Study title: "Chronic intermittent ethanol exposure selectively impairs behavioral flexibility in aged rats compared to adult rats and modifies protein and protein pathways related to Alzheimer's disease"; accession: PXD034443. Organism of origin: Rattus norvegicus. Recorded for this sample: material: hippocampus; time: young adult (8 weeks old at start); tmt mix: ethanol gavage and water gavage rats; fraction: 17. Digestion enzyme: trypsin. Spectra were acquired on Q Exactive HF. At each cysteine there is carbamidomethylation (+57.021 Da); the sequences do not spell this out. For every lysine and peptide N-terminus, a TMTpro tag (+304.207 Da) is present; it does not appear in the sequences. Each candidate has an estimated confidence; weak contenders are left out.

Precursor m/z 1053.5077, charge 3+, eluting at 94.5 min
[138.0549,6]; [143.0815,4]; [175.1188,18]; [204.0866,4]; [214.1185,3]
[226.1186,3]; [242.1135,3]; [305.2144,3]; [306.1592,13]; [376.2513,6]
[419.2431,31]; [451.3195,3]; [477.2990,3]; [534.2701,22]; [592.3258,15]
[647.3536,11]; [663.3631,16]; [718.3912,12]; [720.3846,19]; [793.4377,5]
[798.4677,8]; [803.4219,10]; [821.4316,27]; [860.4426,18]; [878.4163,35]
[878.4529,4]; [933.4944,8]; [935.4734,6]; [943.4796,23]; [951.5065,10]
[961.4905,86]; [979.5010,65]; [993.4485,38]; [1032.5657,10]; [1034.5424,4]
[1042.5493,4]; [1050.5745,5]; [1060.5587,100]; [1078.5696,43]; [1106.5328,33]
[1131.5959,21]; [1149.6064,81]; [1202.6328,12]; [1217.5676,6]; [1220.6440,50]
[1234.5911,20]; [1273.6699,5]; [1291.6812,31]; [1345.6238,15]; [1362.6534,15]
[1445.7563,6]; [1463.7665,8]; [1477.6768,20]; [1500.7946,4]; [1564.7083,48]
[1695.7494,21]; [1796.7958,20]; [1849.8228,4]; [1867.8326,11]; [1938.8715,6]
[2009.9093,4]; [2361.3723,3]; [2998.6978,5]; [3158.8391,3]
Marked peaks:
ion	m/z
y1 +R	175.1188
y2 +M	306.1592
y3 +L	419.2431
y4 +D	534.2701
y5 +L	647.3536
y6 +A	718.3912
y7 +C	878.4163
y8 +D	993.4485
y9 +L	1106.5328
y10 +Q	1234.5911
y11 +Q	1362.6534
y12 +D	1477.6768
y13 +S	1564.7083
y14 +M	1695.7494
y15 +T	1796.7958
y16 +A	1867.8326
y17 +A	1938.8715
y18 +A	2009.9093
b1 +A	376.2513
b2 +T	477.2990
b3 +D	592.3258
b4 +A	663.3631
b5 +G	720.3846
b6 +T	821.4316
b7 +G	878.4529
b8 +T	979.5010
b9 +V	1078.5696
b10 +A	1149.6064
b11 +A	1220.6440
b12 +A	1291.6812
b14 +AT	1463.7665
y10-NH3	1217.5676
y11-NH3	1345.6238
y16-H2O	1849.8228
b6-H2O	803.4219
b7-H2O	860.4426
b8-H2O	961.4905
b9-H2O	1060.5587
b10-H2O	1131.5959
b11-H2O	1202.6328
b12-H2O	1273.6699
b14-H2O	1445.7563
a6	793.4377
a8	951.5065
a9	1050.5745
int(AA)	143.0815
int(AAA)	214.1185
intact tag	305.2144
Top candidate: ATDAGTGTVAAAATMSDQQLDCALDLMR
Match probability: 99%
Could also be: nothing close
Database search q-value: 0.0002; Protein's organism: Rattus norvegicus; Precursor neutral mass: 3157.501 Da